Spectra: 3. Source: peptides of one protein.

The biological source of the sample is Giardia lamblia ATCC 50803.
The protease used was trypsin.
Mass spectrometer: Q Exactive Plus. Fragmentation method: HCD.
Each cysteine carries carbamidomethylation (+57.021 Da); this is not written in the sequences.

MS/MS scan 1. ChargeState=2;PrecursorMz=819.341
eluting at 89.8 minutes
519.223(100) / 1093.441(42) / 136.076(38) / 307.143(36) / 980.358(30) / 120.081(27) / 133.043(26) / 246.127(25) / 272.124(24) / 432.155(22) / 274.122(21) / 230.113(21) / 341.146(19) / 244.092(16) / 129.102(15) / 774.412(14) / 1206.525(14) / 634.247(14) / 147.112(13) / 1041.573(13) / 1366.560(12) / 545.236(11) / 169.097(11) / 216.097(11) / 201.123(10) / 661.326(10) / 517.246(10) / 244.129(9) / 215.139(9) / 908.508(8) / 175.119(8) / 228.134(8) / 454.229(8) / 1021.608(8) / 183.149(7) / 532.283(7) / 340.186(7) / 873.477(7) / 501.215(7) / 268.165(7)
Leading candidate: DGVCILCWDPDCK 0.99
Labelled peaks:
  129.102 y1-H2O
  133.043 immonium C(cam)
  147.112 y1
  244.129 a3
  246.127 internal CI-CO
  272.124 b3
  274.122 internal CI
  307.143 y2
  432.155 b4
  501.215 y4-H2O
  517.246 a5
  519.223 y4
  545.236 b5
  634.247 y5
  980.358 y7
  1093.441 y8
  1206.525 y9
  1366.560 y10

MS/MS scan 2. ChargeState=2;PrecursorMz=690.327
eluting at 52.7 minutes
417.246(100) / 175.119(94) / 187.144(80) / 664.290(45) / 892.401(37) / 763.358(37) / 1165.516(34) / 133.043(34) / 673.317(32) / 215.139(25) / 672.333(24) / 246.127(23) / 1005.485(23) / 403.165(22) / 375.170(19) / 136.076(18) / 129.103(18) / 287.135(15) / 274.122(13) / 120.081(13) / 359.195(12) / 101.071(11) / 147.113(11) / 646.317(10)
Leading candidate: TICLEVGTESDR 0.99
Labelled peaks:
  133.043 immonium C(cam)
  175.119 y1
  187.144 a2
  215.139 b2
  246.127 internal IC-CO
  274.122 internal IC
  375.170 b3
  403.165 internal CLE
  664.290 y6
  763.358 y7
  892.401 y8
  1005.485 y9
  1165.516 y10

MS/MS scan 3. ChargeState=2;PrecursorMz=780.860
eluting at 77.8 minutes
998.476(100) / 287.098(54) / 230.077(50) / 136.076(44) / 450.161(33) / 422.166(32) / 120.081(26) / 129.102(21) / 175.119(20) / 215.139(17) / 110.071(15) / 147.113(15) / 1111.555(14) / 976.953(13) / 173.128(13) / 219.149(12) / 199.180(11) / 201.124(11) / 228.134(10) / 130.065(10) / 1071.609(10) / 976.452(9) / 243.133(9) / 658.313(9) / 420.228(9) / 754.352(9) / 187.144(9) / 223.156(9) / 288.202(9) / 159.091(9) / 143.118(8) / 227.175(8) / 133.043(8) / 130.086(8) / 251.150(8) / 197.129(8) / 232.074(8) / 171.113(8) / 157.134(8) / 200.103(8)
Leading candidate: NDGYIPFNGYCLK 0.99
Labelled peaks:
  120.081 immonium F
  129.102 y1-H2O
  130.086 y1-NH3
  133.043 immonium C(cam)
  136.076 immonium Y
  147.113 y1
  230.077 b2
  287.098 b3
  420.228 y3
  422.166 a4
  450.161 b4
  754.352 y6
  998.476 y8
  1111.555 y9

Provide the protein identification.
High cysteine membrane protein VSP-like (GL50803_00115066, A8BM49, Giardia intestinalis).

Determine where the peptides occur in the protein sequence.
NDGYIPFNGYCLK (44-56), TICLEVGTESDR (401-412), DGVCILCWDPDCK (427-439).

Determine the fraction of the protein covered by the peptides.
38 of 1167 residues covered (3%).